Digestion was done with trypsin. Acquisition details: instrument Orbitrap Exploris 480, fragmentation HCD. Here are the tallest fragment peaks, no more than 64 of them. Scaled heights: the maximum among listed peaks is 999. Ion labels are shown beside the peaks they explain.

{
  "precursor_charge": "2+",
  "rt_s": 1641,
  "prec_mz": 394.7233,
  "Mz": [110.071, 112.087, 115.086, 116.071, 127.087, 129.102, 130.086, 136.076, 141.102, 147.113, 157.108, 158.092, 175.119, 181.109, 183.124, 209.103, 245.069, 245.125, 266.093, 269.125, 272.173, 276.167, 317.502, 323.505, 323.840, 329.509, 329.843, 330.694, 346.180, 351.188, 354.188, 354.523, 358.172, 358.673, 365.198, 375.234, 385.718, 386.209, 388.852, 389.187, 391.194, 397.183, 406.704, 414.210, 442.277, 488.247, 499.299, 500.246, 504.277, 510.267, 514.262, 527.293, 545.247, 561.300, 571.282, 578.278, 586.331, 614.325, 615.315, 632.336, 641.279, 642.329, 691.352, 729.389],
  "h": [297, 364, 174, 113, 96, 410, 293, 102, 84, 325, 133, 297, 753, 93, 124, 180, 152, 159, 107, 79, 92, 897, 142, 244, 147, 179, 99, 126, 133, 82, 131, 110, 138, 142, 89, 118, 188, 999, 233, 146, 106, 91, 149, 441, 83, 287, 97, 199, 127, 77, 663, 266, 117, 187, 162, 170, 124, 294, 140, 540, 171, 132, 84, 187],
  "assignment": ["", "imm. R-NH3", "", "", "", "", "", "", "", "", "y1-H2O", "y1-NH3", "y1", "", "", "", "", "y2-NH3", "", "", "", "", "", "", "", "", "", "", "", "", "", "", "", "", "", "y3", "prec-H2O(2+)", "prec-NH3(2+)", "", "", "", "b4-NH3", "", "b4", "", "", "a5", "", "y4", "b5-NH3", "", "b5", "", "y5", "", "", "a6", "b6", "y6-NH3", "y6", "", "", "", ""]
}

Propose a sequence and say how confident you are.
* RAGELSR | 0.99

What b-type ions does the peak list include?
b4, b5 and b6.

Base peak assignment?
m/z 386.209: prec-NH3(2+), the whole peptide after loss of ammonia.